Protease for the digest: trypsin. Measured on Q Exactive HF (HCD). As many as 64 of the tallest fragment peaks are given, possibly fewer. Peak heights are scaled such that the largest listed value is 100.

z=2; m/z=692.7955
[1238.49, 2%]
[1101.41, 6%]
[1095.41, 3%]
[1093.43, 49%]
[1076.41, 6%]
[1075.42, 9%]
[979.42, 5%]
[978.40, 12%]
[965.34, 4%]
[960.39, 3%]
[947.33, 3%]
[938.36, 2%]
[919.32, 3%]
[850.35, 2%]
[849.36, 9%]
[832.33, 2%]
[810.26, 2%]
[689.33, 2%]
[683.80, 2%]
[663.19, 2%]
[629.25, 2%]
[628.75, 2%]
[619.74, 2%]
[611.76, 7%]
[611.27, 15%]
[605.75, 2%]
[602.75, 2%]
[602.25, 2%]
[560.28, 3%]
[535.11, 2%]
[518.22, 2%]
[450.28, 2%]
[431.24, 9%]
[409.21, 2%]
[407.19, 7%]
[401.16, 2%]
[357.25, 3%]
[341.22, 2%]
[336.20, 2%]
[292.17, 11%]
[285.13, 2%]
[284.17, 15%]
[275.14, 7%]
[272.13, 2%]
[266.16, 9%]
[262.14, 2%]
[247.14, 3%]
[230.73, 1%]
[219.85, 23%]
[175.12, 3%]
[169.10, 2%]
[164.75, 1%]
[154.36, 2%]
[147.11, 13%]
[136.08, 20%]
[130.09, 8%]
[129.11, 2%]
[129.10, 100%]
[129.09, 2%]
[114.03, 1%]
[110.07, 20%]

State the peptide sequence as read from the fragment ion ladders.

Taking the precursor at m/z 692.7955 with its charge of 2+, we get a neutral mass of 1383.576 Da.

y series, reading in from the C-terminus, initial value water plus a proton (19.018):
y1 147.11: +128.09 = K
y2 284.17: +137.06 = H
y3 431.24: +147.07 = F
y4 560.28: +129.04 = E
y5 689.33: +129.05 = E
y6 849.36: +160.03 = C(+57.02)
y7 978.40: +129.04 = E
y8 1093.43: +115.03 = D
From the last y ion to the whole peptide (MH+): 291.15 = a gap that may be K + Y (this step gives no order)

The b series is read from the N-terminus and starts from a proton (1.007):
b2 292.17: +291.16 = a gap that may be K + Y (this step gives no order)
b3 407.19: +115.02 = D
b ion 1101.41: +694.22 = a gap that this step does not resolve
b ion 1238.49: +137.08 = H
Between the last b ion and the whole peptide (MH+ - H2O): 128.08 = K

Sequence with mass gaps: <291.16>DEC[Carbamidomethyl]EEFHK.

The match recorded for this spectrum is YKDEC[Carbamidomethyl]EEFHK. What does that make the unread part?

Gap 291.16 -> YK (291.158)
Peptide mass: 1383.577 Da (calculated).

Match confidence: 99%
Peak identities: 147.11 -> y1, 284.17 -> y2, 431.24 -> y3, 560.28 -> y4, 689.33 -> y5, 849.36 -> y6, 978.40 -> y7, 1093.43 -> y8, 611.27 -> y9^2+, 292.17 -> b2, 407.19 -> b3, 1101.41 -> b8, 1238.49 -> b9, 619.74 -> b9^2+, 129.10 -> y1-H2O, 130.09 -> y1-NH3, 266.16 -> y2-H2O, 832.33 -> y6-NH3, 960.39 -> y7-H2O, 1075.42 -> y8-H2O, 602.75 -> y9-NH3^2+, 275.14 -> b2-NH3, 518.22 -> b4-H2O, 683.80 -> precursor-H2O^2+, 110.07 -> H immonium, 136.08 -> Y immonium